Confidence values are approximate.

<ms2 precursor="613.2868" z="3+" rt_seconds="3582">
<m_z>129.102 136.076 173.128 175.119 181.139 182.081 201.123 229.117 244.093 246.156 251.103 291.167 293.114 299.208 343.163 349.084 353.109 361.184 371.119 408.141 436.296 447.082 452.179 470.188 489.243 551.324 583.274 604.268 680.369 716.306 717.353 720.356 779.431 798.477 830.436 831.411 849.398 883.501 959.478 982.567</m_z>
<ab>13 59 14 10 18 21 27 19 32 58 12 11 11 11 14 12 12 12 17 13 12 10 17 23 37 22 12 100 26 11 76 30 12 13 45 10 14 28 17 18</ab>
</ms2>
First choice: EDGSVIDYELIDQDAR
Confidence: 99%
Also possible: none close
Modifications: none
Calculated monoisotopic mass: 1836.8378 Da
From protein: Annexin A2 (ANXA2, P07355)
Protein's organism: Homo sapiens
Observed mass: 1836.839 Da
Residues the ladder does not order: E1-D7
Annotated peaks: {"y5": 604.268, "y6": 717.353, "imm Y": 136.076, "y2": 246.156, "y7": 830.436, "y4": 489.243, "DQ internal": 244.093, "ID-CO internal": 201.123, "b5-H2O": 470.188, "ID internal": 229.117, "b4-H2O": 371.119, "y8": 959.478, "DYE internal": 408.141, "y3": 361.184, "b6-H2O": 583.274, "YE internal": 293.114, "b7": 716.306, "y1": 175.119}

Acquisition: The sample was prepared from Homo sapiens. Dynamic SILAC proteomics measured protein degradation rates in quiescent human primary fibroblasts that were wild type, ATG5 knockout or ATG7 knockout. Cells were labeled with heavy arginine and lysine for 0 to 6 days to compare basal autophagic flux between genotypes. Conditions of this sample: strain: HCA2-hTert; material: primary fibroblasts; genotype: ATG7 knockout; treatment: heavy SILAC labeling (13C6 Arg, 13C6 Lys); time: 2 days of labeling; medium: SILAC MEM with 15% dialyzed FBS; setting: confluent quiescent culture. The fragmentation method was HCD.